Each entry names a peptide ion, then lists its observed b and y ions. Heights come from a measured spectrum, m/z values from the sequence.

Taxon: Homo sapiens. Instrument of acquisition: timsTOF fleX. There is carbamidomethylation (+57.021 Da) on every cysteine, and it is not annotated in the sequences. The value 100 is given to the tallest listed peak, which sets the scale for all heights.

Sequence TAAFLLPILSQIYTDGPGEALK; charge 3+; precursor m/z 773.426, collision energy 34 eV
(851.46,100)[y16++] (940.59,83)[b9] (617.37,83)[b6] (582.30,66)[y11++] (504.28,63)[b5]
(671.37,58)[y7] (525.76,57)[y10++] (646.33,55)[y12++] (964.54,49)[y18++] (908.00,48)[y17++]
(260.20,42)[y2] (1073.59,40)[y20++] (1050.51,36)[y10] (614.35,34)[y6] (1268.76,34)[b12]
(887.45,33)[y9] (517.30,30)[y5] (786.40,26)[y8] (802.93,25)[y15++] (1163.59,24)[y11]
(714.42,16)[b7] (827.50,14)[b8] (1155.68,14)[b11]

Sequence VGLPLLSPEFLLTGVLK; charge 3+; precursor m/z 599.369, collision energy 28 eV
(743.50,100)[y7] (593.40,85)[b6] (558.84,83)[y10++] (630.42,78)[y6] (890.57,73)[y8]
(260.20,70)[y2] (602.35,60)[y11++] (763.96,54)[y14++] (416.29,53)[y4] (270.18,52)[b3]
(680.43,52)[b7] (1019.61,52)[y9] (517.33,50)[y5] (1116.67,46)[y10] (480.32,46)[b5]
(1166.68,38)[b11] (1279.77,27)[b12] (906.53,26)[b9] (1053.60,24)[b10] (1429.87,21)[y13]
(1203.70,19)[y11]

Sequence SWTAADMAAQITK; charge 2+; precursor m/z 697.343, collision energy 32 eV
(948.48,100)[y9] (274.12,75)[b2] (446.20,72)[b4] (631.38,59)[y6] (877.44,59)[y8]
(560.34,58)[y5] (517.24,49)[b5] (1033.44,48)[b10] (248.16,46)[y2] (1120.57,42)[y11]
(905.38,34)[b9] (632.27,33)[b6] (1146.52,33)[b11] (489.30,32)[y4] (834.35,32)[b8]
(361.24,24)[y3] (1019.52,22)[y10] (375.17,21)[b3] (762.42,16)[y7]

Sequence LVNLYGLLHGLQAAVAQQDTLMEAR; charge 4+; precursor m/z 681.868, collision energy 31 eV
(835.40,100)[y7] (506.24,76)[y4] (482.23,65)[y8++] (696.90,64)[b13++] (661.39,59)[b12++]
(546.26,57)[y9++] (1091.52,54)[y9] (732.42,53)[b14++] (963.46,51)[y8] (375.20,50)[y3]
(720.37,46)[y6] (440.29,42)[b4] (781.96,40)[b15++] (976.50,40)[y18++] (619.32,38)[y5]
(327.20,37)[b3] (1162.55,15)[y10] (603.35,7)[b5]

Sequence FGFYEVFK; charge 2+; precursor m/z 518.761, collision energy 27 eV
(889.45,100)[y7] (352.17,94)[b3] (522.29,87)[y4] (685.36,86)[y5] (743.34,70)[b6]
(832.42,11)[y6]

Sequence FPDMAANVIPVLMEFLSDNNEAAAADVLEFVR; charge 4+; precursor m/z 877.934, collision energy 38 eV
(762.45,100)[y6] (959.47,99)[b9] (550.30,65)[y4] (1177.57,64)[y21++] (1090.59,54)[y10]
(1019.55,48)[y9] (1275.63,45)[y23++] (846.38,40)[b8] (421.26,38)[y3] (663.38,33)[y5]
(1155.59,28)[b11] (1399.71,23)[b13] (948.51,21)[y8] (1161.63,21)[y11] (1268.67,20)[b12]
(877.48,10)[y7]

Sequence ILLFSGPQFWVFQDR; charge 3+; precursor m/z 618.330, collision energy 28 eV
(631.38,100)[b6] (611.80,88)[y9++] (757.36,72)[y12++] (340.26,66)[b3] (565.27,63)[y4]
(664.34,59)[y5] (850.42,58)[y6] (425.71,52)[y6++] (813.91,52)[y13++] (1366.65,51)[y11]
(418.20,48)[y3] (1003.56,46)[b9] (856.49,41)[b8] (997.49,17)[y7] (1125.55,10)[y8]

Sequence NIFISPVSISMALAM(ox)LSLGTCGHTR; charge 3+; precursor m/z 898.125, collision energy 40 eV
(375.20,100)[b3] (858.47,89)[b8] (1159.59,84)[y22++] (488.29,70)[b4] (575.32,69)[b5]
(788.35,67)[y7] (1101.55,63)[y10] (1103.04,61)[y21++] (1319.62,58)[y12] (901.43,53)[y8]
(1059.53,51)[y20++] (276.17,50)[y2] (1233.12,26)[y23++]

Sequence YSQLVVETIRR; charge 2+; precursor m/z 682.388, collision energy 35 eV
(591.31,100)[b5] (773.46,65)[y6] (492.25,53)[b4] (872.53,47)[y7] (379.16,42)[b3]
(545.35,38)[y4] (985.62,37)[y8] (444.30,35)[y3] (690.38,20)[b6] (1189.66,9)[b10]

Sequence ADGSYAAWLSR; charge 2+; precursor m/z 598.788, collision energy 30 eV
(703.39,100)[y6] (822.34,65)[b8] (632.35,60)[y5] (636.26,59)[b7] (866.45,54)[y7]
(561.31,52)[y4] (953.48,40)[y8] (935.43,39)[b9] (244.09,35)[b3] (331.12,35)[b4]
(565.23,34)[b6] (375.24,30)[y3] (262.15,25)[y2] (494.19,23)[b5] (1010.51,18)[y9]
(1125.53,17)[y10]